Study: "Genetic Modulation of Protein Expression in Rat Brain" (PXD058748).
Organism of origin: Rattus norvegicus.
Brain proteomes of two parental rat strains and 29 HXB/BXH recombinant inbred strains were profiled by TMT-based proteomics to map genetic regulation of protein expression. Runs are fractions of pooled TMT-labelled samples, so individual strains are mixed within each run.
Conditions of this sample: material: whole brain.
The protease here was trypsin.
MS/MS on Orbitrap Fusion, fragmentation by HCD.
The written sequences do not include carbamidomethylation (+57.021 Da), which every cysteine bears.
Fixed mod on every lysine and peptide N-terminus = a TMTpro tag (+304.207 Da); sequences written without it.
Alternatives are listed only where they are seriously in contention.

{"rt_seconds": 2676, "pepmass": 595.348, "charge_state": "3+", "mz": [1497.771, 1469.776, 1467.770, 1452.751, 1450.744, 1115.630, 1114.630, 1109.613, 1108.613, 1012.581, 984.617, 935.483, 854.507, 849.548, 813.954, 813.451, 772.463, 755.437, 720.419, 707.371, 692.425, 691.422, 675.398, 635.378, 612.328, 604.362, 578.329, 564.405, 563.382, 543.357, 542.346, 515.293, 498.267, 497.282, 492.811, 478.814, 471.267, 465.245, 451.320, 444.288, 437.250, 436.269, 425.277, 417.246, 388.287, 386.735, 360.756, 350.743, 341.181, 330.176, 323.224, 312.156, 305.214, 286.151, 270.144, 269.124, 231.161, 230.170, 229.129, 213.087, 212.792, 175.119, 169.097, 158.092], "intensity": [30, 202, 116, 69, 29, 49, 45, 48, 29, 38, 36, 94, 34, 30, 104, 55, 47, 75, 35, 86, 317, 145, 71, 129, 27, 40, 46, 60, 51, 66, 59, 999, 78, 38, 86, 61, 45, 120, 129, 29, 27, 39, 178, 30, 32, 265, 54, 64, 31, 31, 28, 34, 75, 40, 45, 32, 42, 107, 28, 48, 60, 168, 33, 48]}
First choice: CIELDERLK (99%)
Mods: only the fixed ones; Formula: C65[13C]14H136N16[15N]4O23S; Theoretical neutral mass: 1783.0159 Da; Intensity explained: 17%; Bond coverage: 7 of 8; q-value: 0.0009; From protein: COP9 signalosome complex subunit 3 (Cops3, Q68FW9); Protein positions: 383-391; Taxon: Rattus norvegicus; Order not fixed by the main ion series: L4-D5
Peak assignments: 451.320 y1, 564.405 y2, 360.756 y3++, 849.548 y4, 425.277 y4++, 465.245 b1, 578.329 b2, 707.371 b3, 935.483 b5, 437.250 a1, 305.214 cleaved tag